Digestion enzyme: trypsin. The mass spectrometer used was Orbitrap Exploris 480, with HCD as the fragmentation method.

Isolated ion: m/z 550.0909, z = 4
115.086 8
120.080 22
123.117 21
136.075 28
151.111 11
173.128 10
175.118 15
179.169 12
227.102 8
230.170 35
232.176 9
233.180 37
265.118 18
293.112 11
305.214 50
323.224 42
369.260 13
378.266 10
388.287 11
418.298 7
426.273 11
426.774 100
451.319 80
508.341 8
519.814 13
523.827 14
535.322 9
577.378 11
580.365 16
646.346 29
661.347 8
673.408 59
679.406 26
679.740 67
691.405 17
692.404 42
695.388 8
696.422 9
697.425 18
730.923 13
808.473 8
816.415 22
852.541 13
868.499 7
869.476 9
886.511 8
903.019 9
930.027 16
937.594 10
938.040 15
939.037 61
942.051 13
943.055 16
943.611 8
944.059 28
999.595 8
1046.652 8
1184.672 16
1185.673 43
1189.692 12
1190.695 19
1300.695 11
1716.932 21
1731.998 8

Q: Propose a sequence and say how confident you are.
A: (+304.21)-K(+304.21)DFEK(+304.21)WK(+304.21) - 0.95

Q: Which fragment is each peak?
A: {"120.080": "imm. F", "305.214": "whole tag", "369.260": "b_1(2+)", "426.774": "b_2(2+)", "451.319": "y_1", "673.408": "y_5(2+)", "730.923": "y_6(2+)", "852.541": "b_2"}